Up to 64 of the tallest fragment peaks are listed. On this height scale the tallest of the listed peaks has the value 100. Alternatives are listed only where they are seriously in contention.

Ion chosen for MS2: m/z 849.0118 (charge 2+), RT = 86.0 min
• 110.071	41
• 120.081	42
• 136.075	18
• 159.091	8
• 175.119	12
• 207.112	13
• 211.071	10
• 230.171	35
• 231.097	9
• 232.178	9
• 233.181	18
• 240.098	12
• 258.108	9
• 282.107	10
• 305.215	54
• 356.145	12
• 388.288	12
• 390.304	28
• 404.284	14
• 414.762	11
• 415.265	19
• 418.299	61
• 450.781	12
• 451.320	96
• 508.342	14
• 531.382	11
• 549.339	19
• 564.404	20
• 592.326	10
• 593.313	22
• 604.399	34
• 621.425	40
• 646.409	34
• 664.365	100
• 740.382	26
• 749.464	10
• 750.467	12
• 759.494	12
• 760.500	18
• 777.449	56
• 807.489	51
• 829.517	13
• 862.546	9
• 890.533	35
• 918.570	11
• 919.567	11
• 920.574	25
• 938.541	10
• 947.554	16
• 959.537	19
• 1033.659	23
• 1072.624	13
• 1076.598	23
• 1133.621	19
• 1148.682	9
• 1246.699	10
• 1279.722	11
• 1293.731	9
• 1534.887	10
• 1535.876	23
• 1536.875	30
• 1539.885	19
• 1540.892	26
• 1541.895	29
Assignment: (+304.21)-LMDLLGEGLK(+304.21) (confidence 0.99)
Modifications: a TMTpro tag on the N-terminus and a TMTpro tag on K10
Chemical formula: C64[13C]14H135N13[15N]4O21S
Mass error: +0.0 ppm
Bond coverage: 9 of 9
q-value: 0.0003
Observed mass: 1696.009 Da
Ion assignments: y1 451.32, y2 564.40, y3 621.43, y4 750.47, y5 807.49, y6 920.57, y7 1033.66, y8 1148.68, y9 1279.72, b1 418.30, b2 549.34, b3 664.37, b4 777.45, b5 890.53, b6 947.55, b7 1076.60, b8 1133.62, b9 1246.70, y3-17 604.40, a1 390.30, intact tag 305.22

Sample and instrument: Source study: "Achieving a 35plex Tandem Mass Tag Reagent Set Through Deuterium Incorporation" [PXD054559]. Species of origin: Homo sapiens. Sample conditions: material: cells. Proteins were subjected to digestion with trypsin. Fragmentation was done with HCD.